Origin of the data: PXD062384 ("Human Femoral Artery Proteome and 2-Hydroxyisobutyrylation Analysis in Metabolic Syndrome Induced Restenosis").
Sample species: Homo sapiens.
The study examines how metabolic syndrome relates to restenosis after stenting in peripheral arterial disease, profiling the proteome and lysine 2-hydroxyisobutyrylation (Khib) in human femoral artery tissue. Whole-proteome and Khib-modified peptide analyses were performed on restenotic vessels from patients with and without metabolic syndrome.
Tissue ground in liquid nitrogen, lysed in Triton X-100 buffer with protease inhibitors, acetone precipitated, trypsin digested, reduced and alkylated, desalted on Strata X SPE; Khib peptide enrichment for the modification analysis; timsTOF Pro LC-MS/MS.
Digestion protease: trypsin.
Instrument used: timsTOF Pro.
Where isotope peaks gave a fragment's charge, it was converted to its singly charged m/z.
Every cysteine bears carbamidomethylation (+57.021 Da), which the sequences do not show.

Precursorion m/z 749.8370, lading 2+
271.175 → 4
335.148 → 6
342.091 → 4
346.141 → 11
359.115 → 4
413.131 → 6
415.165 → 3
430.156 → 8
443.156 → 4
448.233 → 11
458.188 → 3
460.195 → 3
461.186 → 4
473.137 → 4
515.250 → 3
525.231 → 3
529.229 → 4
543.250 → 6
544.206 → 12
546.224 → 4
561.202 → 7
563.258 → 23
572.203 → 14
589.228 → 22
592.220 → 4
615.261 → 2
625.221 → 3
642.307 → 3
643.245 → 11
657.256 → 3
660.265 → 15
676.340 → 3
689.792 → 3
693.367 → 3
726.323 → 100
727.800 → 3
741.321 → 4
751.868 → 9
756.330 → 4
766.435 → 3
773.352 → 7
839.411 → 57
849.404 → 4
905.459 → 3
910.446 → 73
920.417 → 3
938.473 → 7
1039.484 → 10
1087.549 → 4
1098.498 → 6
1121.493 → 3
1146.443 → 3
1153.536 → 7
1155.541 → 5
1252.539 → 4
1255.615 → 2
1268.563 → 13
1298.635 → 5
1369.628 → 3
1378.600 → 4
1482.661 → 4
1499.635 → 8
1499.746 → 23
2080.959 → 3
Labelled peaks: {"839.411": "y7", "910.446": "y8 +A", "1039.484": "y9 +E", "589.228": "b6", "660.265": "b7 +A", "525.231": "b6-CH4SO", "741.321": "precursor-NH3++", "346.141": "internal M[Oxidation]PT"}
Peptide: GM[Oxidation]PTGEAMVAFESR
Confidence: unlikely, 25%
Could also be: GMP[Oxidation]TGEAMVAFESR (unlikely, 15%); something else (possible, 60%)
Precursor neutral mass: 1497.659 Da